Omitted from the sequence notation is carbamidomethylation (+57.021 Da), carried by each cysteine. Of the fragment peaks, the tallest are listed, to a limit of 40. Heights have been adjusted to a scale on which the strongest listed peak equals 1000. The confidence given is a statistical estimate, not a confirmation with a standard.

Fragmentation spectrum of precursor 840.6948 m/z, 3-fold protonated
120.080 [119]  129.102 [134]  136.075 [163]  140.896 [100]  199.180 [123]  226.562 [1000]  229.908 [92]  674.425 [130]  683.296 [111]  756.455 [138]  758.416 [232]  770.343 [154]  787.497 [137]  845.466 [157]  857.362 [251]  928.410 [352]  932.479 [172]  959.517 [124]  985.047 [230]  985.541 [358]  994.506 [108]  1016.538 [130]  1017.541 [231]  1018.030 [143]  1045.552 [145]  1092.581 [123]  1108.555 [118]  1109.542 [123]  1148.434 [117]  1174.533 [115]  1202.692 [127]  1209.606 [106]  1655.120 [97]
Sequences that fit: {"YAFDYAMDNGVVM(ox)VASSGNDYSK": "55%"}
Measured neutral mass: 2519.063 Da
Marked peaks: 683.296 (y6), 770.343 (y7), 857.362 (y8), 928.410 (y9), 1148.434 (b10), 129.102 (y1-H2O), 120.080 (imm F), 136.075 (imm Y)

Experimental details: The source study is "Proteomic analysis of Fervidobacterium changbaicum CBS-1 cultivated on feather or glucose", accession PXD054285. The sample under study is from Fervidobacterium changbaicum. The sample: strain: CBS-1; genome: CP026721. The enzyme used for digestion was trypsin. Mass spectrometer: Orbitrap Exploris 480.